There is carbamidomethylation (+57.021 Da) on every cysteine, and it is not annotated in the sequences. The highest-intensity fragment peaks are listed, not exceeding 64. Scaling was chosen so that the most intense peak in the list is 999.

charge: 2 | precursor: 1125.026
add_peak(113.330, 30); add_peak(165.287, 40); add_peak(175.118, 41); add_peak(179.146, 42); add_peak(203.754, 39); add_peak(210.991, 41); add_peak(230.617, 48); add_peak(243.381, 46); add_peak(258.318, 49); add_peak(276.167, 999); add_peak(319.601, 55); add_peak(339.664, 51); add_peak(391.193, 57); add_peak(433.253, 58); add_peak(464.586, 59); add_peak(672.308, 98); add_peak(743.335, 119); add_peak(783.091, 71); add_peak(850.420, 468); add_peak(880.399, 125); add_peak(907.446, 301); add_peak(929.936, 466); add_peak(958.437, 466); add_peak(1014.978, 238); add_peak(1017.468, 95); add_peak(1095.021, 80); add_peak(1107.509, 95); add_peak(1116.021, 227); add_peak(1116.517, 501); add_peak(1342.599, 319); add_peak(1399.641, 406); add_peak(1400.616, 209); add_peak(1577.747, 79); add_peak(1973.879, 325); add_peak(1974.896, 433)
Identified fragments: 276.17 is y2, 1116.52 is precursor-NH3²⁺, 850.42 is b8, 929.94 is b18²⁺, 958.44 is y18²⁺, 1974.90 is b19 13C, 1399.64 is y13, 1973.88 is b19, 1342.60 is y12, 907.45 is b9, 1014.98 is y19²⁺, 1116.02 is precursor-H2O²⁺, 880.40 is y8, 743.34 is y7, 672.31 is y6, 1017.47 is y9, 1577.75 is b15, 391.19 is b4, 175.12 is y1
Sequences that fit:
* GYLGPPHQGPPMHHASGHDTR: 0.99
Elemental formula: C97H141N33O28S; Matched intensity: 85%; Taxon: Homo sapiens; Measured neutral mass: 2248.037 Da; Residues the ladder does not order: G1-Y2, P5-Q8, P10-M12, S16-H18

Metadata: The sample was obtained from Homo sapiens. The proteins were cleaved with trypsin. Fragmentation mode: HCD.